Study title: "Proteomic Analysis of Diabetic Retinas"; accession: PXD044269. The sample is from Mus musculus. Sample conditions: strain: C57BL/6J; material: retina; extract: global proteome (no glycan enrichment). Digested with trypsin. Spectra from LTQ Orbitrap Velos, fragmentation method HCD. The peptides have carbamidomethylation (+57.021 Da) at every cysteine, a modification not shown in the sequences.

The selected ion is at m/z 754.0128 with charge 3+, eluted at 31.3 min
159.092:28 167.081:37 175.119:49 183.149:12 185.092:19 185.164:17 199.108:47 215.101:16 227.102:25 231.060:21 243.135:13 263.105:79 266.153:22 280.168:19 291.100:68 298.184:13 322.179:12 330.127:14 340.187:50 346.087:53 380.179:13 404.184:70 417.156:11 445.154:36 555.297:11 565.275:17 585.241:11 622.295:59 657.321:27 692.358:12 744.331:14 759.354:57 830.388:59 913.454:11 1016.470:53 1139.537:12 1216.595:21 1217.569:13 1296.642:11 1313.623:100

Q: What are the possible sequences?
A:
1. M(ox)E(me)IVDDDVPSLWAHGFQDR (0.90)

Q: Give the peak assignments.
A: 159.092 W immonium, 167.081 int. PS-H2O, 175.119 y1, 185.092 int. PS, 215.101 int. VD, 227.102 b2-CH4SO, 231.060 int. DD, 263.105 a2, 291.100 b2, 330.127 int. VDD, 340.187 b3-CH4SO, 346.087 int. DDD, 380.179 y6(2+), 404.184 b3, 445.154 int. VDDD, 565.275 y4, 622.295 y5, 657.321 y11(2+), 759.354 y6, 830.388 y7, 1016.470 y8, 1216.595 y10, 1313.623 y11

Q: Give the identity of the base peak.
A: Identity of m/z 1313.623: y11 - the last 11 residues (PSLWAHGFQDR), charge 1+.

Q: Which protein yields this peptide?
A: Beta-crystallin B3 (Crybb3, Q9JJU9), residues 129 to 147.

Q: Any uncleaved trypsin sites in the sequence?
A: No missed sites.